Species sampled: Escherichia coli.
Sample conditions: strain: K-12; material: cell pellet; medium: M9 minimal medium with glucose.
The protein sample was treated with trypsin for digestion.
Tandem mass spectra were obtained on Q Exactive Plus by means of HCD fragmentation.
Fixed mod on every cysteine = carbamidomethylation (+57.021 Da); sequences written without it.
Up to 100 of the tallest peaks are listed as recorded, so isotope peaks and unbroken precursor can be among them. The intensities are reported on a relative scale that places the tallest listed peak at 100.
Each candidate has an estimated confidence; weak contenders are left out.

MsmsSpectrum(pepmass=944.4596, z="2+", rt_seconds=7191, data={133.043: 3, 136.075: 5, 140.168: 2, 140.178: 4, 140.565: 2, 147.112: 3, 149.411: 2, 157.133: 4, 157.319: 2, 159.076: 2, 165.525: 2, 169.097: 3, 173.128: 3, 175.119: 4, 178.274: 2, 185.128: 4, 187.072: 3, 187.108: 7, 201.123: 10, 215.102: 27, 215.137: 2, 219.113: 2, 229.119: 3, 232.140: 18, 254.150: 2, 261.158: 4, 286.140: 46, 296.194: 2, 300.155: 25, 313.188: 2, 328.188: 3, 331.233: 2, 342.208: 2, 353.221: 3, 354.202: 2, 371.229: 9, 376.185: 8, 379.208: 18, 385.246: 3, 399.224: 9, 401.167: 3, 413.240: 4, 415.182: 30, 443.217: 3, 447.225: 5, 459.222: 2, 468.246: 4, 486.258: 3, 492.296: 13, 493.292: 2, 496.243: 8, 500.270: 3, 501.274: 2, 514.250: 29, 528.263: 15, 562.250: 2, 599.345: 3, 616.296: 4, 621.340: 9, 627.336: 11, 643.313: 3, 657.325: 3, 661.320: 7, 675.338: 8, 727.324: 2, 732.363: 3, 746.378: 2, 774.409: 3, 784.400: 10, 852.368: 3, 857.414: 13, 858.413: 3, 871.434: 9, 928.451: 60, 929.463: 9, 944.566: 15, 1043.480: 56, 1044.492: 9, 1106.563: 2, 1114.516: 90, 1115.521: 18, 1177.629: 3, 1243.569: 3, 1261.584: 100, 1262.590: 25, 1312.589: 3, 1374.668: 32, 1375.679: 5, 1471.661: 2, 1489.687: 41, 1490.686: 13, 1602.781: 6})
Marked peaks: 175.119 is y1 +R, 232.140 is y2 +G, 379.208 is y3 +F, 492.296 is y4 +L, 621.340 is y5 +E, 784.400 is y6 +Y, 871.434 is y7 +S, 928.451 is y8 +G, 1043.480 is y9 +D, 1114.516 is y10 +A, 1261.584 is y11 +F, 1374.668 is y12 +L, 1489.687 is y13 +D, 1602.781 is y14 +L, 215.102 is b2 +VD, 286.140 is b3 +A, 399.224 is b4 +L, 514.250 is b5 +D, 627.336 is b6 +L, 774.409 is b7 +F, 1243.569 is y11-H2O, 496.243 is b5-H2O, 187.108 is a2, 371.229 is a4, 486.258 is a5, 157.133 is int. AL-CO, 159.076 is int. DA-CO, 185.128 is int. AL, 187.072 is int. DA, 201.123 is int. LD-CO, 219.113 is int. FA, 229.119 is int. LD, 261.158 is int. LF, 300.155 is int. DAL, 376.185 is int. DLF, 413.240 is int. ALDL, 415.182 is int. DALD, 447.225 is int. DLFA, 136.075 is imm. Y, 1044.492 is y9 13C, 1115.521 is y10 13C, 1262.590 is y11 13C, 1375.679 is y12 13C, 1490.686 is y13 13C
Proposed sequence: VDALDLFADGSYELFGR [0.99]
Modified residues: none; Theoretical neutral mass: 1886.9050 Da; Precursor mass error: -0.2 ppm; Bond coverage: 15 of 16; Neutral mass: 1886.905 Da; Order not shown by the fragments: V1-D2